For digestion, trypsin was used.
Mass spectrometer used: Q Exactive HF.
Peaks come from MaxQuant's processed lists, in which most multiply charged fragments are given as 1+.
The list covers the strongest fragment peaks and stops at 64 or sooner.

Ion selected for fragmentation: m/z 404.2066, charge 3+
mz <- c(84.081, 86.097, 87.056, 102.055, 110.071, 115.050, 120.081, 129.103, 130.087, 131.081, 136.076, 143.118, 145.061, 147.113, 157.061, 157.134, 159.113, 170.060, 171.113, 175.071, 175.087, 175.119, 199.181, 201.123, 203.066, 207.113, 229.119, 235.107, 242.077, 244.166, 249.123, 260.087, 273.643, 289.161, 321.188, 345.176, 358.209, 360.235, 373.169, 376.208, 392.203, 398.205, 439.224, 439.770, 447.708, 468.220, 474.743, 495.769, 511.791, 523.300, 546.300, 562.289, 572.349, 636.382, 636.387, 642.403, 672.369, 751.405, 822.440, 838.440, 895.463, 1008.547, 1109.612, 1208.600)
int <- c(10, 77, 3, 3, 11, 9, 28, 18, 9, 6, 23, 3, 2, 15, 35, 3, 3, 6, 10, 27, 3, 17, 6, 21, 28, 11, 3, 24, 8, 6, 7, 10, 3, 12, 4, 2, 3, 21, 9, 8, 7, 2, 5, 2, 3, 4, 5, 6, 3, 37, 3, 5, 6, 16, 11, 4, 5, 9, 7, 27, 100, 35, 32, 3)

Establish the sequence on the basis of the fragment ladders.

The precursor, m/z 404.2066 with charge state 3+, has neutral mass 1209.598 Da.

Series: y; read from: C-terminus; start: water plus a proton (19.018):
y1 175.119: +156.101 = R
y3 360.235: +185.116 = a gap that fits G + K (order open)
y4 523.300: +163.065 = Y
y5 636.382: +113.082 = L/I
y6 751.405: +115.023 = D
y7 838.440: +87.035 = S
y8 895.463: +57.023 = G
y9 1008.547: +113.084 = L/I
Delta (MH+ - last y): 202.06 = a gap that fits A + M, or D + S (order open)

We read the b series from the N-terminus, starting from a proton (1.007):
b2 203.066: +202.059 = a gap that fits A + M, or D + S (order open)
b4 373.169: +170.103 = a gap that fits A + V, or G + L/I (order open)

What the steps support is <202.059>LGSDLY<185.116>R; they leave the rest open. I and L are not distinguished.

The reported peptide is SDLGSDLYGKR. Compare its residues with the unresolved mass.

- SD: calculated 202.059, observed 202.059
- GK: calculated 185.116, observed 185.116
Calculated mass 1209.599 Da; observed 1209.598 Da.

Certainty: very strong
Marked peaks: 175.12: y1, 360.24: y3, 523.30: y4, 636.38: y5, 751.41: y6, 376.21: y6²⁺, 838.44: y7, 895.46: y8, 1008.55: y9, 562.29: y10²⁺, 203.07: b2, 373.17: b4, 495.77: y9-H2O²⁺, 175.07: a2, 345.18: a4, 398.21: parent-H2O³⁺, 143.12: internal LG-CO, 145.06: internal GS, 171.11: internal LG, 201.12: internal DL-CO, 229.12: internal DL, 242.08: internal GSD-H2O, 260.09: internal GSD, 84.08: imm(K-NH3), 86.10: imm(L/I), 136.08: imm(Y)